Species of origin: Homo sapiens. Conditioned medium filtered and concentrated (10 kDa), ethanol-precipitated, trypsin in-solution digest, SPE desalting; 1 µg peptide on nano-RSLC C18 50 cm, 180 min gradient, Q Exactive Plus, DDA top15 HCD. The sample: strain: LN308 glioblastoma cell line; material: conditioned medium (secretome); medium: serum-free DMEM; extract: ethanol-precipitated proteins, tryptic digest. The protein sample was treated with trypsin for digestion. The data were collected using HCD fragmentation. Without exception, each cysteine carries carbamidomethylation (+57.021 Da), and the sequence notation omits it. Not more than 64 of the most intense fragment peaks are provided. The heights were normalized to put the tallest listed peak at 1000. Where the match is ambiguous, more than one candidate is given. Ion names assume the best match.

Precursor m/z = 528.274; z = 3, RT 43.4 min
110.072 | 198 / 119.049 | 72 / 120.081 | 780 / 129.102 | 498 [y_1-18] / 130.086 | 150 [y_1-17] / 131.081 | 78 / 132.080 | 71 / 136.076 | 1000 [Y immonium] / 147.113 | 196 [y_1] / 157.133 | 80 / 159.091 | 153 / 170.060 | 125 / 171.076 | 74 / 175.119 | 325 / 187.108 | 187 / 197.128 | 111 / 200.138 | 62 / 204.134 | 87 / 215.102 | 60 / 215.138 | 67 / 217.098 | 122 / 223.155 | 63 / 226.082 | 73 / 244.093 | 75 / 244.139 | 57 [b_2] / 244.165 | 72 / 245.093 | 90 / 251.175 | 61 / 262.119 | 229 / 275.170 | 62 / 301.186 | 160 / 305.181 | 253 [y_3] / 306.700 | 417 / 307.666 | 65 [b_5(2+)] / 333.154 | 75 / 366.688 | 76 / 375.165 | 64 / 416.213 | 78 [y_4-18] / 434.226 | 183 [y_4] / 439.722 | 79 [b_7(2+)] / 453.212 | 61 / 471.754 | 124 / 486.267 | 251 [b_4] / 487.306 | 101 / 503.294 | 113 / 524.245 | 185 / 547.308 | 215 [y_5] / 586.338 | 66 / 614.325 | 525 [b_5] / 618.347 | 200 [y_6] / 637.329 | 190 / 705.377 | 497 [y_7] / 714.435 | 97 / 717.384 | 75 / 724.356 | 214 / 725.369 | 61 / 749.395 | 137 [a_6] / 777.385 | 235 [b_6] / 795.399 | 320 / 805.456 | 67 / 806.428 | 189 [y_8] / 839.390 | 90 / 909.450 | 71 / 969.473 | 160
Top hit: SRLEQYTSAIEGTK
How sure: 99%
Modifications: none | Elemental formula: C67H111N19O25 | Theoretical neutral mass: 1581.7999 Da | Bonds covered: 10 of 13 | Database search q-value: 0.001 | Protein: Caldesmon (CALD1, Q05682) | Species: Homo sapiens | Residues whose order the peaks leave open: S1-R2, L3-E4, G12-T13